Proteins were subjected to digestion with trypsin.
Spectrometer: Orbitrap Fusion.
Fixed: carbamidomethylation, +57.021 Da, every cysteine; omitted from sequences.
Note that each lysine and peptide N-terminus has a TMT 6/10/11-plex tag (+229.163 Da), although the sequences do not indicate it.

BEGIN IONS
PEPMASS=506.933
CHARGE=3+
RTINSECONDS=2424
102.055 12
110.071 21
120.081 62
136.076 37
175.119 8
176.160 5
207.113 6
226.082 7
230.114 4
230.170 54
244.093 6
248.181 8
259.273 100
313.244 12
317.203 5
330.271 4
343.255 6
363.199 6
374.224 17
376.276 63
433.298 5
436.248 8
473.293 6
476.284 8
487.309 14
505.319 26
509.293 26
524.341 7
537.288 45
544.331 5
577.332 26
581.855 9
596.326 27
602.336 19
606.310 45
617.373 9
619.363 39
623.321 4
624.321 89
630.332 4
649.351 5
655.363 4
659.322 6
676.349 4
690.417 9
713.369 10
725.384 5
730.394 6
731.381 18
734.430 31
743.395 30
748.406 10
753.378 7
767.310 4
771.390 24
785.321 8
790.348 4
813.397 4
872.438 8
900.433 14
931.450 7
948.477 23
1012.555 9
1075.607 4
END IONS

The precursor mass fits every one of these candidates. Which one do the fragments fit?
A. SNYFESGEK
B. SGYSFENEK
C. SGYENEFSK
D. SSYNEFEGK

Choice B, SGYSFENEK. Count of matched b and y ions: 3 for A, 10 for B, 4 for C and 3 for D.

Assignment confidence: 99%
Fragment ions: imm. E at 102.055, imm. F at 120.081, imm. Y at 136.076, internal EN-H2O at 226.082, tag ion at 230.170, internal EN at 244.093, b1 at 317.203, b2 at 374.224, y1 at 376.276, y2-H2O at 487.309, y2 at 505.319, a3 at 509.293, b3 at 537.288, a4 at 596.326, y3-NH3 at 602.336, b4-H2O at 606.310, y3 at 619.363, b4 at 624.321, y4-H2O at 730.394, y4-NH3 at 731.381, a5 at 743.395, y4 at 748.406, b5-H2O at 753.378, b5 at 771.390, a6 at 872.438, b6 at 900.433